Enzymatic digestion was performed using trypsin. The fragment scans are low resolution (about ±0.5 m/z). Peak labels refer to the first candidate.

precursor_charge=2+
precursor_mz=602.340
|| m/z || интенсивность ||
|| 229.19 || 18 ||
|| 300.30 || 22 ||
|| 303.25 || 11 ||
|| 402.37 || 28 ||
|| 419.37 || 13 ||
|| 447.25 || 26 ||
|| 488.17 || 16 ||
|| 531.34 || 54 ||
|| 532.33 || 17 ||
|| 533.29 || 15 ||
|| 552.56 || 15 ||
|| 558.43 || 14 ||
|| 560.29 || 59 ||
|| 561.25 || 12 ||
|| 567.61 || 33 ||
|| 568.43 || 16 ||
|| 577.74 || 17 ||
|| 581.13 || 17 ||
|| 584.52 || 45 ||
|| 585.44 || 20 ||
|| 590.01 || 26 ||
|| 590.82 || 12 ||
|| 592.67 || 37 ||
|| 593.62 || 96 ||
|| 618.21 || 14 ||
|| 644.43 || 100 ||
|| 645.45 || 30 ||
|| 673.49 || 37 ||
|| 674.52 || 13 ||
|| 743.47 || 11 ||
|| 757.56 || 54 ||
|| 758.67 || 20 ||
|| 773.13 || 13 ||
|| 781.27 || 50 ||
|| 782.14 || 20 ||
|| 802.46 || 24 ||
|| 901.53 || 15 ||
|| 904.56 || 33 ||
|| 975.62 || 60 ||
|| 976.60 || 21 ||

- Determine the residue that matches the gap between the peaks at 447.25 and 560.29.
  The step is 113.04; leucine or isoleucine (L/I) has residue mass 113.08 and matches it.

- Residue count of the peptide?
  Peptide length = 10 residues.

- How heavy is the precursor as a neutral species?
  Applying (m/z − 1.00728) × 2 yields 1202.665 Da.

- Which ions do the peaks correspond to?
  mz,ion
229.19,b2
300.30,b3
303.25,y2
402.37,y3
419.37,a4
447.25,b4
531.34,y4
532.33,y4 M+1
560.29,b5
561.25,b5 M+1
593.62,parent-H2O²⁺
644.43,y5
645.45,y5 M+1
673.49,b6
674.52,b6 M+1
757.56,y6
758.67,y6 M+1
802.46,b7
901.53,b8
904.56,y7
975.62,y8
976.60,y8 M+1

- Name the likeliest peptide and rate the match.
  VEAFILEVQR, probability 98%

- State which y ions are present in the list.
  y2, y3, y4, y5, y6, y7 and y8.

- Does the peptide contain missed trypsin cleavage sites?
  There are none.

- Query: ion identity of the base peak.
  Ion y5 is the peak at m/z 644.43: the last 5 residues (LEVQR), charge 1+.